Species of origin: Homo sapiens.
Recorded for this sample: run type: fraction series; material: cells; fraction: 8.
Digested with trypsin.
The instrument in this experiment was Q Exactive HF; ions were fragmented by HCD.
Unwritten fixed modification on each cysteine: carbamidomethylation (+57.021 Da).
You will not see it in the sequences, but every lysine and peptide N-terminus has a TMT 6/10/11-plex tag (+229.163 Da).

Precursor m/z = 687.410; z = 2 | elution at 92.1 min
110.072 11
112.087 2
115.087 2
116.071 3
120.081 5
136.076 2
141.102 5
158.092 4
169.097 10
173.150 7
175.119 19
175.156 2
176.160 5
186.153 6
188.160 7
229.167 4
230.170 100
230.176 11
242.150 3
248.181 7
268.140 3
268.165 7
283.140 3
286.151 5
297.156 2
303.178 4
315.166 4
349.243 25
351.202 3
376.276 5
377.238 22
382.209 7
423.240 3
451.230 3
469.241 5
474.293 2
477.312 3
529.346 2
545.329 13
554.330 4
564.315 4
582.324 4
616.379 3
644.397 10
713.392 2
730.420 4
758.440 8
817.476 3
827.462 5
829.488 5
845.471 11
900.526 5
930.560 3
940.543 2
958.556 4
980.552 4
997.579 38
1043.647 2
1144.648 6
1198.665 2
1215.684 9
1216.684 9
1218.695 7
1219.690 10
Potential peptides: {"FPAVNSLIQR": "99%"}
Chemical formula: C60[13C]4H105N16[15N]O16
Monoisotopic mass: 1372.8030 Da
Matched intensity: 72%
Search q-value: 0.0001
Species: Homo sapiens
Residues the ladder does not order: none
Interpreted peaks:
mz,ion
175.119,y1
303.178,y2
529.346,y4
616.379,y5
730.420,y6
829.488,y7
900.526,y8
997.579,y9
377.238,b1
474.293,b2
545.329,b3
644.397,b4
758.440,b5
845.471,b6
958.556,b7
158.092,y1-NH3
286.151,y2-NH3
713.392,y6-NH3
980.552,y9-NH3
827.462,b6-H2O
940.543,b7-H2O
349.243,a1
817.476,a6
930.560,a7
141.102,PA-CO internal
169.097,PA internal
242.150,IQ internal
268.165,PAV internal
297.156,NSL-H2O internal
315.166,NSL internal
382.209,PAVN internal
469.241,PAVNS internal
582.324,PAVNSL internal
112.087,imm R-NH3
120.081,imm F
230.170,whole tag